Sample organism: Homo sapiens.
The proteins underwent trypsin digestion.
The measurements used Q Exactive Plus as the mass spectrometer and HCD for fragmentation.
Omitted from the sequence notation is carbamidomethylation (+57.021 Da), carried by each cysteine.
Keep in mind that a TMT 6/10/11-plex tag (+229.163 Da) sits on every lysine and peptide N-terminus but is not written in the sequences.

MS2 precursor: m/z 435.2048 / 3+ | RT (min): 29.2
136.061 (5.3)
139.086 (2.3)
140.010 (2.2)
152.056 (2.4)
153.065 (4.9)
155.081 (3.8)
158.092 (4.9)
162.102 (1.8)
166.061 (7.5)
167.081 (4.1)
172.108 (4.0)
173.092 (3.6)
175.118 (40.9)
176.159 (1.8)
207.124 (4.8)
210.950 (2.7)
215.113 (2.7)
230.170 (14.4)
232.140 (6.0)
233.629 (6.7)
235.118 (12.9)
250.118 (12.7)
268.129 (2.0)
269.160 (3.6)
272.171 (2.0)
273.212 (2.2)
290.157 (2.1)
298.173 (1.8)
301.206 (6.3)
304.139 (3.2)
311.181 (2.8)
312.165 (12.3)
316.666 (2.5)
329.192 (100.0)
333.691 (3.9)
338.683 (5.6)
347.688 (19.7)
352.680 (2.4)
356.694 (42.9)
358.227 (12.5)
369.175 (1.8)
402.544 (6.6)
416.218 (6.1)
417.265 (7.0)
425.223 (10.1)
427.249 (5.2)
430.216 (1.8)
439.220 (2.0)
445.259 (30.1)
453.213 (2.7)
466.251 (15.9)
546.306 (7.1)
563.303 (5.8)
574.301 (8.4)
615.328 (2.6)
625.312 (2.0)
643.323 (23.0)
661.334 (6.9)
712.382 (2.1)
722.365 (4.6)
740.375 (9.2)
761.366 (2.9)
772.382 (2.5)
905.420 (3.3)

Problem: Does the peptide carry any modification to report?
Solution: Yep: phosphorylation on S5.

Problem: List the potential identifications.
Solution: AGSES[+79.9663]PHPGR - 0.99

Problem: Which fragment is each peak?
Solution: 155.08 [int(PG)]; 158.09 [y1-17]; 175.12 [y1]; 207.12 [int(PH-28)]; 215.11 [y2-17]; 230.17 [tag ion]; 232.14 [y2]; 233.63 [y4(2+)]; 235.12 [int(PH)]; 273.21 [a1]; 301.21 [b1]; 311.18 [y3-18]; 312.17 [y3-17]; 316.67 [y6-98(2+)]; 329.19 [y3]; 358.23 [b2]; 402.54 [parent-98(3+)]; 417.27 [a3]; 427.25 [b3-18]; 439.22 [b7-98(2+)]; 445.26 [b3]; 453.21 [y9-98(2+)]; 466.25 [y4]; 546.31 [a4]; 563.30 [y5]; 574.30 [b4]; 643.32 [b5-98]; 740.38 [b6-98]; 761.37 [y7-98]; 905.42 [y9-98]

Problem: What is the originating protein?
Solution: Nck-associated protein 5-like (NCKAP5L, Q9HCH0), residues 626 to 635.